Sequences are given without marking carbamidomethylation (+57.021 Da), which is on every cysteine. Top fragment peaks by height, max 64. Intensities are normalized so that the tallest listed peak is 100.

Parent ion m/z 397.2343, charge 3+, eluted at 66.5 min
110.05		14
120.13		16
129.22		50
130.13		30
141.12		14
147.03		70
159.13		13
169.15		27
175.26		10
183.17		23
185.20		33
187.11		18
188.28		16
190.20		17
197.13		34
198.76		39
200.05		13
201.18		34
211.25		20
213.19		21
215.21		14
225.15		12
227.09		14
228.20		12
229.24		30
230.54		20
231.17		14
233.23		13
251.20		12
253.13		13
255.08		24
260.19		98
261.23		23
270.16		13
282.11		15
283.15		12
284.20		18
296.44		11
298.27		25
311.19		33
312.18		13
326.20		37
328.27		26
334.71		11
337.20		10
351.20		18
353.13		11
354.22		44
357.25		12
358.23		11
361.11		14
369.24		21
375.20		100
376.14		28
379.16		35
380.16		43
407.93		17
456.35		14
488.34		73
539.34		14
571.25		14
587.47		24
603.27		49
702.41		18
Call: KVM[+15.9949]IDVIDIK (near certain)
PTMs: oxidation on M3
Theoretical neutral mass: 1188.6788 Da
Precursor mass error: +1.9 ppm
Explained intensity: 28%
Bonds covered: 4 of 9
Protein match: DNA-directed RNA polymerase (SPN3US_0034, G5DEC7)
Position in protein: 113-122
Taxon: Salmonella phage
Observed mass: 1188.681 Da
Stretches of unproven order: K1-D5, I7-D8
Fragment ions: 147.03 [y1 +K]; 260.19 [y2 +I]; 488.34 [y4 +ID]; 587.47 [y5 +V]; 603.27 [b5]; 357.25 [y3-H2O or b3-H2O]; 375.20 [y3 or b3]; 702.41 [y6 or b6]

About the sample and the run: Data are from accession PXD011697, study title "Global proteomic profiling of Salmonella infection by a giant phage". The sample material stems from Salmonella phage SPN3US. Recorded for this sample: material: cells; medium: M9CA medium with glucose. Proteins were cut into peptides with trypsin. Data were collected on Orbitrap Fusion Lumos. Fragment masses are of low resolution, good to about 0.5 m/z.